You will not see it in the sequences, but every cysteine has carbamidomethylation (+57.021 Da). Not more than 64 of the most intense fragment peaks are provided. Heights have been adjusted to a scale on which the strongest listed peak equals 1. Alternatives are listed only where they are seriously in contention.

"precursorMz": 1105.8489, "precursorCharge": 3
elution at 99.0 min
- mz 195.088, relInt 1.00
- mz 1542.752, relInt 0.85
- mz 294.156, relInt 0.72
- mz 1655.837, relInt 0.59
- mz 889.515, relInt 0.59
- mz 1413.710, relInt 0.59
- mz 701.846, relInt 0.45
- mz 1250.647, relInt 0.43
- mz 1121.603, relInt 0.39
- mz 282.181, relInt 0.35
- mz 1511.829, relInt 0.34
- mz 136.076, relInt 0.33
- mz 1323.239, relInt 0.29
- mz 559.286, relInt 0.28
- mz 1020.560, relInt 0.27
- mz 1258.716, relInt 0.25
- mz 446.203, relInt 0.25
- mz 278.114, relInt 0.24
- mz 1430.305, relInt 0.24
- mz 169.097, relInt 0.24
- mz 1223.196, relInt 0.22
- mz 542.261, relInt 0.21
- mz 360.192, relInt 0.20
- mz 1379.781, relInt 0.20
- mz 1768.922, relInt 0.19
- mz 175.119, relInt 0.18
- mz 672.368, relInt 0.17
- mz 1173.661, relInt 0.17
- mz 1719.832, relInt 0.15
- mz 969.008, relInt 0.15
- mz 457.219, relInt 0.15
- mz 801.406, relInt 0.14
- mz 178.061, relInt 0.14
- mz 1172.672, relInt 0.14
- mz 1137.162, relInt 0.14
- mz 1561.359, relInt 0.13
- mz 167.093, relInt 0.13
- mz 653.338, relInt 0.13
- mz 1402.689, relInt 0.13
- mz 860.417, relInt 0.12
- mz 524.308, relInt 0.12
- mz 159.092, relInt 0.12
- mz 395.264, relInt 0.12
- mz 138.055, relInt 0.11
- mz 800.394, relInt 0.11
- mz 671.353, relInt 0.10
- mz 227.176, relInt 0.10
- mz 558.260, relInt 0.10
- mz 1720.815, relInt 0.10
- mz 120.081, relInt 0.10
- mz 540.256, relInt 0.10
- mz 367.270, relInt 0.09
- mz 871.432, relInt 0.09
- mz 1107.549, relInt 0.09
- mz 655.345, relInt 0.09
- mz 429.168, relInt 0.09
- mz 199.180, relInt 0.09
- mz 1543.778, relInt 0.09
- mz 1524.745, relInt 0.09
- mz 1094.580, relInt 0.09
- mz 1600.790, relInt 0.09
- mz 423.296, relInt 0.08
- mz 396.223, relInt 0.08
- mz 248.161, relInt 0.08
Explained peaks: 120.08 imm(F) | 136.08 imm(Y) | 159.09 imm(W) | 248.16 y2 | 701.85 y13++ | 1402.69 y13 | 1600.79 y15
Leading candidate: QYFIAAEEEVWDYAPTPPNDGEADLFVTK (confidence 60%) / another sequence or form (confidence 40%)

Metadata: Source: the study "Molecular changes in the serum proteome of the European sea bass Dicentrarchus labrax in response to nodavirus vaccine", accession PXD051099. Derived from Dicentrarchus labrax. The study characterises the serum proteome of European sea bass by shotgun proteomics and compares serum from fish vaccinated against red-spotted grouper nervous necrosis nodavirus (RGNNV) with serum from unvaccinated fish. Proteolytic enzyme: trypsin. Instrument of acquisition: Orbitrap Exploris 480.